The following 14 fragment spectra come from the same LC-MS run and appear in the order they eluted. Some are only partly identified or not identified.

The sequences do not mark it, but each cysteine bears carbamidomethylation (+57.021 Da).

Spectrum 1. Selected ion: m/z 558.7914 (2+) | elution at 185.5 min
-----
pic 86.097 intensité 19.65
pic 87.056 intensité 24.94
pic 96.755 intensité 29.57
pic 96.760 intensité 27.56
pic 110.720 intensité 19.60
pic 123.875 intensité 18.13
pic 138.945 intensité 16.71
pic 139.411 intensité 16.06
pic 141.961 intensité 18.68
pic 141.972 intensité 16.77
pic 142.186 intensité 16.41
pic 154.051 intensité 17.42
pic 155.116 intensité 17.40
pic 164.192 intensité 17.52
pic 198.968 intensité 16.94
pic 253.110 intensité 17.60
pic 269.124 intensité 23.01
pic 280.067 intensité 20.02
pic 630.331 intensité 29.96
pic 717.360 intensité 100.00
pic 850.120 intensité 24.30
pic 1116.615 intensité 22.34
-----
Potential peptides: no reliable match
Observed mass: 1115.568 Da

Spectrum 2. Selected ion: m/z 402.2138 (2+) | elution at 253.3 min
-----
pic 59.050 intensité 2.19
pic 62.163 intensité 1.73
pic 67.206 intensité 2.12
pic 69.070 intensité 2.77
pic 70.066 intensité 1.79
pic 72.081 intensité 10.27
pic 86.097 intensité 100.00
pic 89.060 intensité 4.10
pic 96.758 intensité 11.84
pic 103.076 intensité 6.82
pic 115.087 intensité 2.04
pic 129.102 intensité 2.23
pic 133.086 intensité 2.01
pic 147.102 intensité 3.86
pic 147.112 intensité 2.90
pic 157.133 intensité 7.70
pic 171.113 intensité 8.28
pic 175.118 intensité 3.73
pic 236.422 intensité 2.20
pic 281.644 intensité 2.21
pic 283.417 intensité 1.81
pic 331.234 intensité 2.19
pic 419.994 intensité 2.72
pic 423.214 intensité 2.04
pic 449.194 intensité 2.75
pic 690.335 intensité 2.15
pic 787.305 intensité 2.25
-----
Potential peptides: unknown
Observed mass: 802.413 Da

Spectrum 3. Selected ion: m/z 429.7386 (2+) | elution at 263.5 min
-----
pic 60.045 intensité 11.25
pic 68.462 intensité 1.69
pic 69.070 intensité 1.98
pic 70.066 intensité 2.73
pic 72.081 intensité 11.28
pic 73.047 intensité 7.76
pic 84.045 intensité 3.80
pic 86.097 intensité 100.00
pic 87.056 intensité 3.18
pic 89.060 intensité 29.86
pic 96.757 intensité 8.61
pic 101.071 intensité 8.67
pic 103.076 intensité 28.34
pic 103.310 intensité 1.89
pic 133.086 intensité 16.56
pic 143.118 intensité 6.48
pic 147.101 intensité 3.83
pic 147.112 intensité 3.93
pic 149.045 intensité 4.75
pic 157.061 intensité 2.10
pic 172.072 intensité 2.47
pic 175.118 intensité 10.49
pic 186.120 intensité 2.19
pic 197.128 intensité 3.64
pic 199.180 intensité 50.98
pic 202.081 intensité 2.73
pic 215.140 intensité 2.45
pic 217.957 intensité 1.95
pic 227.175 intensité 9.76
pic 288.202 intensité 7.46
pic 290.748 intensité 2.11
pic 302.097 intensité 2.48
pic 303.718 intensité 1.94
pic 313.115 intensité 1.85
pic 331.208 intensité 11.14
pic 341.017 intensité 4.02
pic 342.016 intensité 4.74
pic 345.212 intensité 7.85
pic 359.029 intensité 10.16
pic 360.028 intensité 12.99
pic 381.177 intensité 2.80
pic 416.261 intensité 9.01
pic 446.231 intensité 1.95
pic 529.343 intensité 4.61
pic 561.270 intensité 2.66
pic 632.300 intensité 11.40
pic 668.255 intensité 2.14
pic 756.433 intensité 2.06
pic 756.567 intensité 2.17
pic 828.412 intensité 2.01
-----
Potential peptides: {"LIADDVGR": 0.60}
Observed mass: 857.463 Da
Annotated peaks:
175.12	y1
331.21	y3
446.23	y4
632.30	y6
227.18	b2
199.18	a2
302.10	int. ADD
72.08	V immonium
86.10	L/I immonium

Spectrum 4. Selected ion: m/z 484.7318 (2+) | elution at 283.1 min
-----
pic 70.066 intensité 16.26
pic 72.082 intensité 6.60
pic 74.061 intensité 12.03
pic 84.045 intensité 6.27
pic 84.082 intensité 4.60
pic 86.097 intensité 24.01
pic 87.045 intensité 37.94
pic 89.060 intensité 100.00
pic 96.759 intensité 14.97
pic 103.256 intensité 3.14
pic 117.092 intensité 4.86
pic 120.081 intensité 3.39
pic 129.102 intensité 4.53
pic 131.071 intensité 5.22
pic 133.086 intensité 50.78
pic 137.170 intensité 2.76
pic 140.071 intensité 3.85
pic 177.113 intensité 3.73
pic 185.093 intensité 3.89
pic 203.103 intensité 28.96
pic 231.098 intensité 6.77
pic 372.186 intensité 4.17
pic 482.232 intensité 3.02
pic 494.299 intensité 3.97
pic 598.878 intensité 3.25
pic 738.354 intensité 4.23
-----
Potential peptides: not identified
Observed mass: 967.449 Da

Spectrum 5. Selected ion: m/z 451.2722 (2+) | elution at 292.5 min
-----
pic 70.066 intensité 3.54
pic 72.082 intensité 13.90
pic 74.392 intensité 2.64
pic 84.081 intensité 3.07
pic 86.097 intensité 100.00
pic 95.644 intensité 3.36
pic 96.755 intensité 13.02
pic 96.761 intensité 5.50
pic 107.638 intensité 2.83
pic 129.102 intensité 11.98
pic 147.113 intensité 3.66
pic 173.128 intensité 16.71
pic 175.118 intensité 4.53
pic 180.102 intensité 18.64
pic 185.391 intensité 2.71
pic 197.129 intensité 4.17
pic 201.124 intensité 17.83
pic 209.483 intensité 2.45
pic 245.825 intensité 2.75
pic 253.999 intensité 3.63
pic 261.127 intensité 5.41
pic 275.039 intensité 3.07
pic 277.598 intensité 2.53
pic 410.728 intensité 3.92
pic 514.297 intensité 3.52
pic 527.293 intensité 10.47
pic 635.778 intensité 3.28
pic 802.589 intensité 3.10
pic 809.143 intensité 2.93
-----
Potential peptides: unassigned
Observed mass: 900.530 Da

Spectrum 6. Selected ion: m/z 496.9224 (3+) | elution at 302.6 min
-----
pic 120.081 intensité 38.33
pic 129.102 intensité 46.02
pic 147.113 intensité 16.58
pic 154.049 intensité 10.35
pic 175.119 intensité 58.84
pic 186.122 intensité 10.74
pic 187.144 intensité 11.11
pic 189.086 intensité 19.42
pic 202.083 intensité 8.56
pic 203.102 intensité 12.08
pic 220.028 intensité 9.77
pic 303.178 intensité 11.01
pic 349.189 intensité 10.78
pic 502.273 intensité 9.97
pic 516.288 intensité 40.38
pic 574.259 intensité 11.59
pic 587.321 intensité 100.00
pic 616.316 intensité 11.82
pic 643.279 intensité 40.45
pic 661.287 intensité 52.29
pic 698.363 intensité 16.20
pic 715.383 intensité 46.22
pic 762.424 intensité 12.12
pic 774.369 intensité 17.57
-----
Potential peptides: {"NRSSESLQANVQR": 0.99}
Chemical formula: C58H101N23O23; Calculated monoisotopic mass: 1487.7441 Da; Observed mass: 1487.745 Da
Annotated peaks:
175.12	y1
303.18	y2
516.29	y4
587.32	y5
715.38	y6
574.26	b5
661.29	b6
774.37	b7
698.36	y6-NH3
643.28	b6-H2O

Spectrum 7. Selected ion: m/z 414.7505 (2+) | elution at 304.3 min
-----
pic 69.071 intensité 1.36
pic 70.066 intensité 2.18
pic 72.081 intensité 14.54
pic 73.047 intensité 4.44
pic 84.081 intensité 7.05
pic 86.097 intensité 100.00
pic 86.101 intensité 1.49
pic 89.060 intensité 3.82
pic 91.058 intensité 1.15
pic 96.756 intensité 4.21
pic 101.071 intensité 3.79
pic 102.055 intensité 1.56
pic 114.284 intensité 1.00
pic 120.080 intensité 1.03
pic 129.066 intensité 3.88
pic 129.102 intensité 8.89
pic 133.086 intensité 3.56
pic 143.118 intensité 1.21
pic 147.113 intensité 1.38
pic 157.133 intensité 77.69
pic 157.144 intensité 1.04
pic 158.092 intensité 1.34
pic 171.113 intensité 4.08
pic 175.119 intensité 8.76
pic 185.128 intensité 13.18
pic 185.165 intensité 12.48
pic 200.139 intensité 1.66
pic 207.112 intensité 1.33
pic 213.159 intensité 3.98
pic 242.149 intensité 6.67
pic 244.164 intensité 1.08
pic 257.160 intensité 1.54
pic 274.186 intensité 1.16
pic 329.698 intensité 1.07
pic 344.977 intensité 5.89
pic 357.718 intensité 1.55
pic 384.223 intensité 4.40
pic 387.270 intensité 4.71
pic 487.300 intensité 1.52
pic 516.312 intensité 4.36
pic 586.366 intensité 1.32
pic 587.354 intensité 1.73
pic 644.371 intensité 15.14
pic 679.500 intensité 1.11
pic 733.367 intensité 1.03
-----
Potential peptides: {"ALGAEIVR": 0.90}
Chemical formula: C36H65N11O11; Calculated monoisotopic mass: 827.4865 Da; Observed mass: 827.486 Da
Annotated peaks:
175.12	y1
274.19	y2
387.27	y3
516.31	y4
587.35	y5
644.37	y6
185.13	b2
242.15	b3
158.09	y1-NH3
257.16	y2-NH3
157.13	a2
101.07	int. GA-CO
129.07	int. GA
143.12	int. LG-CO
171.11	int. LG
185.17	int. IV-CO
213.16	int. IV
72.08	V immonium
86.10	L/I immonium
102.06	E immonium

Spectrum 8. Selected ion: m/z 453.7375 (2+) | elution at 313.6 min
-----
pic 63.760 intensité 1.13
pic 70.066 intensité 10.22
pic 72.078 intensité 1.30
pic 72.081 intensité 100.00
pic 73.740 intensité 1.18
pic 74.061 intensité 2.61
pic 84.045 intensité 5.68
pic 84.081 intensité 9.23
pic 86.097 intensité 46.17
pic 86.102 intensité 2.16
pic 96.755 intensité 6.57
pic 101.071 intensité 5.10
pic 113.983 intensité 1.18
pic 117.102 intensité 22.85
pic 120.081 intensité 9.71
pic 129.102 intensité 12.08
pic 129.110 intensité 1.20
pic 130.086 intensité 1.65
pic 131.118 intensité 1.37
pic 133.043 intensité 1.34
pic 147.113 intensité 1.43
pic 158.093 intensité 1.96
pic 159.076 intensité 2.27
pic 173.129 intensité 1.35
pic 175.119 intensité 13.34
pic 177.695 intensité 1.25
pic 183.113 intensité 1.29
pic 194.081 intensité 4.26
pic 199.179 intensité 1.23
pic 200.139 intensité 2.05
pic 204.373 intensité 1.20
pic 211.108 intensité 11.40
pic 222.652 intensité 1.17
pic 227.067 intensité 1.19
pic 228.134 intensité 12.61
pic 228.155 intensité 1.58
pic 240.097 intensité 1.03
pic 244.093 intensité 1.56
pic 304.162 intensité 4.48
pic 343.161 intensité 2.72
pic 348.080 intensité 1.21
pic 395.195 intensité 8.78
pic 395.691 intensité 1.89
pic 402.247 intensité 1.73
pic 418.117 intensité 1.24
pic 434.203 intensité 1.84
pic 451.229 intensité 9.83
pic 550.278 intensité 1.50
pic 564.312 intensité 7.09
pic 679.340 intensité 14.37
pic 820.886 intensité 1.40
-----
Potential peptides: none found
Observed mass: 905.460 Da

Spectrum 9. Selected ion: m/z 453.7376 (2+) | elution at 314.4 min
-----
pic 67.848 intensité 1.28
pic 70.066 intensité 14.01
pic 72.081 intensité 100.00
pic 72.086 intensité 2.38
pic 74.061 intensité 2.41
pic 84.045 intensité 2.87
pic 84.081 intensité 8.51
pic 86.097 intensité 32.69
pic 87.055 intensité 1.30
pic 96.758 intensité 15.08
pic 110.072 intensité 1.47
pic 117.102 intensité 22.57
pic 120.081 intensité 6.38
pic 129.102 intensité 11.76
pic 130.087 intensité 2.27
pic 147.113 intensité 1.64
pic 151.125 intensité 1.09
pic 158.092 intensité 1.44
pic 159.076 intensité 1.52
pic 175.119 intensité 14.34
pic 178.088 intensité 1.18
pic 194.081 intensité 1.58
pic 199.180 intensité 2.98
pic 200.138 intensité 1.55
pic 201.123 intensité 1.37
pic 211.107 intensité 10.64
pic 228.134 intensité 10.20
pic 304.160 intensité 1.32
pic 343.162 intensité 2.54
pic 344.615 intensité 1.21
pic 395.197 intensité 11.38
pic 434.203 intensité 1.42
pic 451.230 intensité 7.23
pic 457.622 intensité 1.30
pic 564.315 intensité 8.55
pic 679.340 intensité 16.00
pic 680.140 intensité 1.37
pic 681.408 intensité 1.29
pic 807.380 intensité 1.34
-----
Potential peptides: unknown
Observed mass: 905.461 Da

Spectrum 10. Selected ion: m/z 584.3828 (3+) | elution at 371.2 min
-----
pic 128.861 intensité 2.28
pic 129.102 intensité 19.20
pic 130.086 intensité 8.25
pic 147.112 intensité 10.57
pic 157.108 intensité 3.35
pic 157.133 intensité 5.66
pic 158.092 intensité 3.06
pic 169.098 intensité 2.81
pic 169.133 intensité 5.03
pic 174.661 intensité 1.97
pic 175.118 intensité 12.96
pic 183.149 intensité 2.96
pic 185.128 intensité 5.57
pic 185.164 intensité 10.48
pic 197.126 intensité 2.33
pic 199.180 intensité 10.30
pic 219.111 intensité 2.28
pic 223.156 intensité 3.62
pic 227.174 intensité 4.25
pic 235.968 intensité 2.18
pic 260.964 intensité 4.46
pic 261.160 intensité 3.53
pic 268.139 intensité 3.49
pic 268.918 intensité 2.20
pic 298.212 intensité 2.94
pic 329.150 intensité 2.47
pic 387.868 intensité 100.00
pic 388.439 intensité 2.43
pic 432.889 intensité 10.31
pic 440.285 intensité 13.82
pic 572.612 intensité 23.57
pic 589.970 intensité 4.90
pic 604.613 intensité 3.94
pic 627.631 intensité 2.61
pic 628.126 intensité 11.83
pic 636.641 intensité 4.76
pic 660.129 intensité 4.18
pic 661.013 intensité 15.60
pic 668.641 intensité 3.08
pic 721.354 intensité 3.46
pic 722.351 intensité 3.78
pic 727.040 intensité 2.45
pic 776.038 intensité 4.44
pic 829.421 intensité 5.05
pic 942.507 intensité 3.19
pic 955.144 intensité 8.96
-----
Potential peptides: unassigned
Observed mass: 1750.127 Da

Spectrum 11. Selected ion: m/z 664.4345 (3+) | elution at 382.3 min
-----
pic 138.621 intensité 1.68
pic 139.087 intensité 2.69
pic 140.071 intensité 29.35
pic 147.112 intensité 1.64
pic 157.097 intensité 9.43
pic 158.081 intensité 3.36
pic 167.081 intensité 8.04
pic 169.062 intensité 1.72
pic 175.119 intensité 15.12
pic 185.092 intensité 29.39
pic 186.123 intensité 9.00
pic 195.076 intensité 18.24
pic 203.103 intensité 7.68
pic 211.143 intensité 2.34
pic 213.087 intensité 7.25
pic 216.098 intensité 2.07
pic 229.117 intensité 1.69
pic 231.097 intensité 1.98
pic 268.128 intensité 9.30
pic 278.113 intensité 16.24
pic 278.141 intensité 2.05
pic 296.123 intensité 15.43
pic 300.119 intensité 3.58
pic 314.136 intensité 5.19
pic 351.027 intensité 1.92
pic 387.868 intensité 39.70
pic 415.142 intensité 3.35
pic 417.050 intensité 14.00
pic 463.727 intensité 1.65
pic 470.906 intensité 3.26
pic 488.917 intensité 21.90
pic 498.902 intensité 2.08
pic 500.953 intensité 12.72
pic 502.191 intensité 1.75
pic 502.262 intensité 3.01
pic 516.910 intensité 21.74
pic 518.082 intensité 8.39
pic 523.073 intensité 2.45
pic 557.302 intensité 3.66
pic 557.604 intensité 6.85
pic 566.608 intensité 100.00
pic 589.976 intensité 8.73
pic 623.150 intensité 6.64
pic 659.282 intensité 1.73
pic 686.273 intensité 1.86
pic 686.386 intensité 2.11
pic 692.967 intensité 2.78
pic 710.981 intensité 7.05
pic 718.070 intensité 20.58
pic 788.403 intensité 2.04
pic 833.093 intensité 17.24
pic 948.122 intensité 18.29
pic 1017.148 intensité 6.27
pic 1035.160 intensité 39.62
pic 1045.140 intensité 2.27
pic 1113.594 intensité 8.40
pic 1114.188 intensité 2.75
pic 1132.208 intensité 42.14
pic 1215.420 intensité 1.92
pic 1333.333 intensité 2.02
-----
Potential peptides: no peptide assigned
Observed mass: 1990.282 Da

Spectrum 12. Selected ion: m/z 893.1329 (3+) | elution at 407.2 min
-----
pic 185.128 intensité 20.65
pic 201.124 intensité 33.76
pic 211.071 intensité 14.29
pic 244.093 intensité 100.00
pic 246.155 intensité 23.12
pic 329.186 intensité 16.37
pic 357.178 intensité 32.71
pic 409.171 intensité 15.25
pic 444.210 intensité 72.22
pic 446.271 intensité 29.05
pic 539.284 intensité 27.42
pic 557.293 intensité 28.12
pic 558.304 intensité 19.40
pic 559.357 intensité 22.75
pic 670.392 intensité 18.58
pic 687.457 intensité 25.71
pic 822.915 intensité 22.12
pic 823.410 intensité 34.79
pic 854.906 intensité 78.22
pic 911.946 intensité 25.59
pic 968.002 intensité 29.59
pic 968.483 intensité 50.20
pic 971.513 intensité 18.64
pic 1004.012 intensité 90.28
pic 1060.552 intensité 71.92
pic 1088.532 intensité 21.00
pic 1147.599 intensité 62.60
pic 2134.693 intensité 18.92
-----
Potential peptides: unidentified
Observed mass: 2676.377 Da

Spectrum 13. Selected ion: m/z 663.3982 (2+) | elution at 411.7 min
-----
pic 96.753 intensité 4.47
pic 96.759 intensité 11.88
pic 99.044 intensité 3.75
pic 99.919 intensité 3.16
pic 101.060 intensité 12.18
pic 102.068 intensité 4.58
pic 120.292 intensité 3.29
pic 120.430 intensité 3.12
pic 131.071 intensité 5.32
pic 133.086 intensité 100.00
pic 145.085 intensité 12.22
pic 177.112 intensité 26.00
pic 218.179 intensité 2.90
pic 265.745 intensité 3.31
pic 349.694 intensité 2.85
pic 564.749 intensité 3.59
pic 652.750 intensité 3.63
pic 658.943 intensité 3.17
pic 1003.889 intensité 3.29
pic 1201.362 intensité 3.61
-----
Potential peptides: none found
Observed mass: 1324.782 Da

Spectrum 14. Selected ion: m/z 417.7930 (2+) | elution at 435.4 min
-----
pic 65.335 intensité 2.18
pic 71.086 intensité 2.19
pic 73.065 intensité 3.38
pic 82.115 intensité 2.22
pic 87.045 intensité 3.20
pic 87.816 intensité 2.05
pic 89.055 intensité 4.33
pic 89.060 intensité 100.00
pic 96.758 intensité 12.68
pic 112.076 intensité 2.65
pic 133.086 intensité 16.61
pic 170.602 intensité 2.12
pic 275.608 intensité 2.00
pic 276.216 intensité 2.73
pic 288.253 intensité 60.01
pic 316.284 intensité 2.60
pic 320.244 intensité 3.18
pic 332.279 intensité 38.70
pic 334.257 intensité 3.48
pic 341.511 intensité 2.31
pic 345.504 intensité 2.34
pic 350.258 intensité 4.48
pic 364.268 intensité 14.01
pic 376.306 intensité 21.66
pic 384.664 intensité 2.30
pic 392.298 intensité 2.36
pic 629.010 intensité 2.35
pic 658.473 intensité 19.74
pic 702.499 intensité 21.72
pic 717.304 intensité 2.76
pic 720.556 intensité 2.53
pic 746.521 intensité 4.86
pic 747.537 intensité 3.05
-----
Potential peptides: none found
Observed mass: 833.571 Da

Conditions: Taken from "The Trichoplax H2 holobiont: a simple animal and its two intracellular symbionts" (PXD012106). Material from Trichoplax sp. H2 was analysed. Proteins were subjected to digestion with trypsin. The mass spectrometer used was Q Exactive, with HCD as the fragmentation method.